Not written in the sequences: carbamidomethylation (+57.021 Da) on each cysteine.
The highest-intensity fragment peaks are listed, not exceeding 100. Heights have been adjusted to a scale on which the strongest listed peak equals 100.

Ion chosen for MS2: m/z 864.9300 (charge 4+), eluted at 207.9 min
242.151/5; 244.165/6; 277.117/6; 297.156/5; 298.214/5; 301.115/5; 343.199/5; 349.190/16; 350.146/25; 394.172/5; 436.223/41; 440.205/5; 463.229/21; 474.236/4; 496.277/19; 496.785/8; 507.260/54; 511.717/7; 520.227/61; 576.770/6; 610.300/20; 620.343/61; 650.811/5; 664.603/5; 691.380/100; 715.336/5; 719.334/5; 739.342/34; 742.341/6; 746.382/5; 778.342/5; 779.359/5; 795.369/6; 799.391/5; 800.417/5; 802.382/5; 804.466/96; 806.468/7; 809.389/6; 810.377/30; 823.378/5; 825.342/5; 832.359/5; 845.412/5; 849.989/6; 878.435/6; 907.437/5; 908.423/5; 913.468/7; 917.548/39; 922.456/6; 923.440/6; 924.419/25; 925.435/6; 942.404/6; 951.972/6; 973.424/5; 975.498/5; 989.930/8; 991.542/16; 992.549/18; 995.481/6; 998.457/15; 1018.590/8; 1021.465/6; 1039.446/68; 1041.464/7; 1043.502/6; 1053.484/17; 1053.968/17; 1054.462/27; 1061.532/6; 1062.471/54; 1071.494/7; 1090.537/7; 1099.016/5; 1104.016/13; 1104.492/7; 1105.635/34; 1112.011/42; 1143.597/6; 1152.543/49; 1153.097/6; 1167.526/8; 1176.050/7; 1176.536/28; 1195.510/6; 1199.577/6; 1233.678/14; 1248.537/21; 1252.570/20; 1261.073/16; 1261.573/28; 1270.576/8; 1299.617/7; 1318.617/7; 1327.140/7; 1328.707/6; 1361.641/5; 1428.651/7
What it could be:
1. PHDIFEANDLFENTNHTQVQSTLLALASMAK as its M+1 isotope [90%]
From protein: Calponin-1 (CNN1, P51911); Location: 102-132; Protein's organism: Homo sapiens; Stretches of unproven order: P1-D3, N13-T17, M29-K31
Assignments: 277.117 int(FE) | 298.214 int(LLA) | 301.115 int(AND) | 343.199 int(ALAS) | 349.190 y3+ | 350.146 b3+ | 436.223 y4+ | 463.229 b4+ | 507.260 y5+ | 511.717 b9-NH3++ | 520.227 b9++ | 576.770 b10++ | 610.300 b5+ | 620.343 y6+ | 691.380 y7+ | 739.342 b6+ | 804.466 y8+ | 810.377 b7+ | 917.548 y9+ | 922.456 b24+++ | 924.419 b8+ | 989.930 b17-NH3++ | 998.457 b17++ | 1018.590 y10+ | 1039.446 b9+ | 1053.484 b18-H2O++ | 1053.968 b18-NH3++ | 1054.462 b18-NH3++ isotope | 1062.471 b18++ | 1105.635 y11+ | 1112.011 b19++ | 1143.597 y21-H2O++ | 1152.543 b10+ | 1167.526 b20-NH3++ | 1176.050 b20++ | 1233.678 y12+ | 1261.073 b22-H2O++ | 1261.573 b22-NH3++ | 1299.617 b11+ | 1428.651 b12+

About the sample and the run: The sample is from Homo sapiens. The sample: material: saphenous vein tissue; clinical group: varicose vein; extract: 4 M guanidine hydrochloride extract. Proteolysis: trypsin. Acquired with HCD fragmentation.